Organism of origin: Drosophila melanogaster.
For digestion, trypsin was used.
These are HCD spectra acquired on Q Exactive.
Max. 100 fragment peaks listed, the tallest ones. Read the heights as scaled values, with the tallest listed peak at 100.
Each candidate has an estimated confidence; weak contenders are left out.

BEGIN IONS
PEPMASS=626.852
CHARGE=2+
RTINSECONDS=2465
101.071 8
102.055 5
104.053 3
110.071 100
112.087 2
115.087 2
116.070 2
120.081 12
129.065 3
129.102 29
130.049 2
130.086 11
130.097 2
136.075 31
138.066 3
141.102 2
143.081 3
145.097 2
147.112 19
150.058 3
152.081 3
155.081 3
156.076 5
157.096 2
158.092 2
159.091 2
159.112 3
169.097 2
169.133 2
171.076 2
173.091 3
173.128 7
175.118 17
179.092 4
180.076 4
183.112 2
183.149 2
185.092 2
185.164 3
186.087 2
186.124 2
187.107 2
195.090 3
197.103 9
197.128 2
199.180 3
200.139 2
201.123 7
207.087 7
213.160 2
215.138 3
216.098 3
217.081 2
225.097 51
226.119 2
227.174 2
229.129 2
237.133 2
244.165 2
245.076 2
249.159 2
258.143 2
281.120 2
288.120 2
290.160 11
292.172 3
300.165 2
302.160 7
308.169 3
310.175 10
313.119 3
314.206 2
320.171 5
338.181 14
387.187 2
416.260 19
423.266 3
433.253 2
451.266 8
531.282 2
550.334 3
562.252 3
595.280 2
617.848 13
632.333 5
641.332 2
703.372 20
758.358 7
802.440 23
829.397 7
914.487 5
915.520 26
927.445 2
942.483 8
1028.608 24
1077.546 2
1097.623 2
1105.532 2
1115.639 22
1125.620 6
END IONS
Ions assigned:
- 175.118: y1
- 416.260: y4
- 531.282: y5
- 632.333: y6
- 703.372: y7
- 802.440: y8
- 915.520: y9
- 1028.608: y10
- 1115.639: y11
- 225.097: b2
- 338.181: b3
- 451.266: b4
- 550.334: b5
- 158.092: y1-17
- 229.129: y2-17
- 300.165: y3-17
- 1097.623: y11-18
- 207.087: b2-18
- 320.171: b3-18
- 433.253: b4-18
- 197.103: a2
- 617.848: precursor-18^2+
- 115.087: internal AA-28
- 143.081: internal AA
- 145.097: internal AT-28
- 155.081: internal AT-18
- 173.091: internal AT
- 173.128: internal SI-28
- 183.112: internal SI-18
- 185.164: internal LV-28
- 199.180: internal IL-28
- 201.123: internal SI
- 213.160: internal LV
- 217.081: internal TD
- 227.174: internal IL
- 288.120: internal ATD
- 314.206: internal SIL
- 387.187: internal VATD
- 110.071: H immonium
- 112.087: R-17 immonium
ID: HSILVATDVAAR [0.99]
PTMs: none
Molecular formula: C54H93N17O17
Theoretical neutral mass: 1251.6935 Da
Matched intensity: 60%
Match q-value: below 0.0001
Precursor neutral mass: 1251.689 Da
Order not fixed by the main ion series: V9-A11